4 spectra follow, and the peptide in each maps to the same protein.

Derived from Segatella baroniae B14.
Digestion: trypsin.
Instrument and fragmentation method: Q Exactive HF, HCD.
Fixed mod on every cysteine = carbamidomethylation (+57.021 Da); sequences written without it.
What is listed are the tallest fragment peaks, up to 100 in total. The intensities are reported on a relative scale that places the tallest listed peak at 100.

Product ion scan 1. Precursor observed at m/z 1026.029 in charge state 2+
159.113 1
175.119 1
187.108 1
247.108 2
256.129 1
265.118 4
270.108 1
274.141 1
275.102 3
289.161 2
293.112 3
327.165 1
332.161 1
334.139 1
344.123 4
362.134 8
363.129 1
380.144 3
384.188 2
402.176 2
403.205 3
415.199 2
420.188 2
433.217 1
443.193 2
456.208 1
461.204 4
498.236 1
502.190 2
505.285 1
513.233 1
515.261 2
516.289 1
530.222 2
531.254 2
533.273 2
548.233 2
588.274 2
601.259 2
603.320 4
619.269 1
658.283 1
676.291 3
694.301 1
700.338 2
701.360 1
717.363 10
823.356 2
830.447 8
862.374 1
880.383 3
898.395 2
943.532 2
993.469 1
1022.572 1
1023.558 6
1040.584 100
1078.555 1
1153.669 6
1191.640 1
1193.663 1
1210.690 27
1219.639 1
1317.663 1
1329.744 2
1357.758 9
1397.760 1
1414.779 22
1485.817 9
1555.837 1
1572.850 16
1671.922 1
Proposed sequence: EYSVSAGFGIPIINSINNR (secure)
Interpreted peaks: {"int SV-CO": 159.113, "y(1)": 175.119, "int SV": 187.108, "int SVS-H2O": 256.129, "a(2)": 265.118, "int SVS": 274.141, "b(2)-H2O": 275.102, "y(2)": 289.161, "b(2)": 293.112, "b(3)-H2O": 362.134, "b(3)": 380.144, "y(3)": 403.205, "b(4)-H2O": 461.204, "y(4)": 516.289, "b(5)-H2O": 548.233, "y(5)": 603.320, "b(6)-H2O": 619.269, "b(7)-H2O": 676.291, "b(7)": 694.301, "y(6)-NH3": 700.338, "y(6)": 717.363, "b(8)-H2O": 823.356, "y(7)": 830.447, "b(9)-H2O": 880.383, "b(9)": 898.395, "y(8)": 943.532, "b(10)-H2O": 993.469, "y(9)-H2O": 1022.572, "y(9)-NH3": 1023.558, "y(9)": 1040.584, "y(10)": 1153.669, "y(11)-NH3": 1193.663, "y(11)": 1210.690, "y(12)": 1357.758, "y(13)-NH3": 1397.760, "y(13)": 1414.779, "y(14)": 1485.817, "y(15)": 1572.850, "y(16)": 1671.922}

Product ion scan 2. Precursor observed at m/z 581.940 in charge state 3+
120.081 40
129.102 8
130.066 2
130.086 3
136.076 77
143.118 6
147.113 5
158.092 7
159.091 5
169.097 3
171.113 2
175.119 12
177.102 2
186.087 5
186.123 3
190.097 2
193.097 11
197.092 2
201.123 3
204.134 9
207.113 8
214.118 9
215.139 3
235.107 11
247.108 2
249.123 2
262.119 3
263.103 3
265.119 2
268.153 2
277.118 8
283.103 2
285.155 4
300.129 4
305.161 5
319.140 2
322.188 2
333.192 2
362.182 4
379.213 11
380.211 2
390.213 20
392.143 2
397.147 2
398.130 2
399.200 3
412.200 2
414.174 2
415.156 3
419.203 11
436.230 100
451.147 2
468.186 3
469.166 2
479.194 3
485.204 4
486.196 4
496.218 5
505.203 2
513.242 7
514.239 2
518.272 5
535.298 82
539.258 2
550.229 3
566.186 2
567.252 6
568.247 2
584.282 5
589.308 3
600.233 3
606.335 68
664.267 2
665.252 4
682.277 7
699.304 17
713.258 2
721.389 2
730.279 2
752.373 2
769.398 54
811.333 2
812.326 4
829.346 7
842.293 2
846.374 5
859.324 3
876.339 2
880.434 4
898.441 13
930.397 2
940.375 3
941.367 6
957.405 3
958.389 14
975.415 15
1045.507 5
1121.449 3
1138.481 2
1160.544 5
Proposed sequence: VNANNADFEYAVGGFR (secure)
Interpreted peaks: {"immonium F": 120.081, "immonium Y": 136.076, "int AV-CO": 143.118, "y(1)-NH3": 158.092, "int AV": 171.113, "y(1)": 175.119, "int NA": 186.087, "a(2)": 186.123, "b(2)-NH3": 197.092, "int YA-CO": 207.113, "b(2)": 214.118, "int YA": 235.107, "int FE-CO": 249.123, "int GGF": 262.119, "int DF": 263.103, "y(5)^2": 268.153, "int FE": 277.118, "b(3)": 285.155, "int NAN": 300.129, "y(2)-NH3": 305.161, "y(2)": 322.188, "y(3)-NH3": 362.182, "y(3)": 379.213, "int DFE": 392.143, "b(4)": 399.200, "int NANN": 414.174, "int NNAD": 415.156, "y(4)-NH3": 419.203, "y(4)": 436.230, "b(5)-NH3": 496.218, "b(5)": 513.242, "y(5)-NH3": 518.272, "y(5)": 535.298, "b(6)-NH3": 567.252, "b(6)": 584.282, "y(6)-NH3": 589.308, "y(6)": 606.335, "b(7)-NH3": 682.277, "b(7)": 699.304, "y(7)-NH3": 752.373, "y(7)": 769.398, "b(8)-NH3": 829.346, "b(8)": 846.374, "y(8)-H2O": 880.434, "y(8)": 898.441, "b(9)-H2O": 957.405, "b(9)-NH3": 958.389, "b(9)": 975.415, "y(9)": 1045.507, "b(10)-NH3": 1121.449, "b(10)": 1138.481, "y(10)": 1160.544}

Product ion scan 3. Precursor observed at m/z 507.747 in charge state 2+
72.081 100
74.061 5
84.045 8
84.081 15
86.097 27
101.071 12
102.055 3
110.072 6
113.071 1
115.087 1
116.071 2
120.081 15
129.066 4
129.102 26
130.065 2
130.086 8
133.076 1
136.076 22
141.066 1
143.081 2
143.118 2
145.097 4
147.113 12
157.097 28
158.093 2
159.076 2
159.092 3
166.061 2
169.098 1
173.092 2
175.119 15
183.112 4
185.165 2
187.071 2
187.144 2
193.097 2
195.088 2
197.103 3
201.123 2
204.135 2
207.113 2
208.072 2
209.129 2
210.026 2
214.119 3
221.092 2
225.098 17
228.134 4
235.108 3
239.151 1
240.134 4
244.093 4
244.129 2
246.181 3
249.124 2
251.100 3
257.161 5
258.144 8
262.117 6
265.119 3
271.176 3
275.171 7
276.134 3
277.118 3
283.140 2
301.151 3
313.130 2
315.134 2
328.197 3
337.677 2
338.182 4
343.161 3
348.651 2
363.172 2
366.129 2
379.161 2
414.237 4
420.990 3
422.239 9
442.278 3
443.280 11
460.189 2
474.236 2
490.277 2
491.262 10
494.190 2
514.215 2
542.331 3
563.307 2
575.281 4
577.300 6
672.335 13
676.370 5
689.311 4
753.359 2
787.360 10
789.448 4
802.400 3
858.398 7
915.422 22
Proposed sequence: VGADYSFQK (secure)
Interpreted peaks: {"immonium V": 72.081, "immonium Q-NH3": 84.045, "immonium K-NH3": 84.081, "immonium Q": 101.071, "immonium F": 120.081, "int GA": 129.066, "a(2)": 129.102, "y(1)-NH3": 130.086, "immonium Y": 136.076, "y(1)": 147.113, "b(2)": 157.097, "int AD-CO": 159.076, "int AD": 187.071, "int SF-CO": 207.113, "b(3)": 228.134, "int SF": 235.108, "int GAD": 244.093, "int YS": 251.100, "y(2)-H2O": 257.161, "y(2)-NH3": 258.144, "y(2)": 275.171, "int FQ": 276.134, "b(4)": 343.161, "int DYS": 366.129, "y(3)": 422.239, "y(4)-H2O": 491.262, "y(5)": 672.335, "y(6)": 787.360, "y(7)": 858.398, "y(8)": 915.422}

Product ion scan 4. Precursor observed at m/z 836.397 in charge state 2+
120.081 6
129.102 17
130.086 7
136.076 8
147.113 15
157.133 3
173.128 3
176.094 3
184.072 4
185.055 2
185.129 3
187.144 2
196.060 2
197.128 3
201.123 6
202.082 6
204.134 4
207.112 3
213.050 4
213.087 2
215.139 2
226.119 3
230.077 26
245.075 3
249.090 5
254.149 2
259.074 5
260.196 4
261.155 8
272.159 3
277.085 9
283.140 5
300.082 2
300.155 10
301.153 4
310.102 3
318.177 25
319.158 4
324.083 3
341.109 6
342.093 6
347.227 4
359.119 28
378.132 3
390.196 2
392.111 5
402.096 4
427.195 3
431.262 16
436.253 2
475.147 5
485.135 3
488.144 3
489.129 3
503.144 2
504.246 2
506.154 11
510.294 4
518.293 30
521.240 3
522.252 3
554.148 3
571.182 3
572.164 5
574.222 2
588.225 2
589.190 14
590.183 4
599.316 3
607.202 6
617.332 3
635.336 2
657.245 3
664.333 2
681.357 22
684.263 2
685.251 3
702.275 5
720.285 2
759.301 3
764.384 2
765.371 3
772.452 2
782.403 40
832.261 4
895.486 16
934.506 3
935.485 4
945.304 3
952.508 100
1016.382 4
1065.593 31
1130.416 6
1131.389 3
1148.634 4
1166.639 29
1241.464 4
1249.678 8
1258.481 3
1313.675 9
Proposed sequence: NDEM(ox)TLGLTYSLGNK (secure)
Interpreted peaks: {"y(1)-H2O": 129.102, "y(1)-NH3": 130.086, "immonium Y": 136.076, "y(1)": 147.113, "int SL-CO": 173.128, "int TL-CO": 187.144, "int TL-H2O": 197.128, "int SL": 201.123, "a(2)": 202.082, "b(2)-NH3": 213.050, "int TL": 215.139, "b(2)": 230.077, "int DE": 245.075, "int M(ox)T": 249.090, "int TLG-H2O": 254.149, "int EM(ox)-H2O": 259.074, "y(2)": 261.155, "int TLG": 272.159, "int EM(ox)": 277.085, "y(3)-NH3": 301.153, "y(3)": 318.177, "b(3)-H2O": 341.109, "b(3)-NH3": 342.093, "b(3)": 359.119, "int EM(ox)T": 378.132, "int DEM(ox)": 392.111, "y(4)": 431.262, "b(4)-H2O": 488.144, "b(4)-NH3": 489.129, "b(4)": 506.154, "y(5)": 518.293, "b(5)-H2O": 589.190, "b(5)": 607.202, "y(6)-NH3": 664.333, "y(6)": 681.357, "b(6)-H2O": 702.275, "b(6)": 720.285, "b(7)-H2O": 759.301, "y(7)-NH3": 765.371, "y(7)": 782.403, "y(8)": 895.486, "y(9)-H2O": 934.506, "y(9)-NH3": 935.485, "y(9)": 952.508, "y(10)": 1065.593, "y(11)-H2O": 1148.634, "y(11)": 1166.639, "y(12)-CH4SO": 1249.678, "y(12)": 1313.675}

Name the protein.
Uncharacterized protein (PBR_0173, D8DZW6).

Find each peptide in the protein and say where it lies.
VNANNADFEYAVGGFR (95-110), NDEMTLGLTYSLGNK (231-245), VGADYSFQK (295-303), EYSVSAGFGIPIINSINNR (376-394).

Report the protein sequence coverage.
Sequence coverage: 59/436 residues, 14%.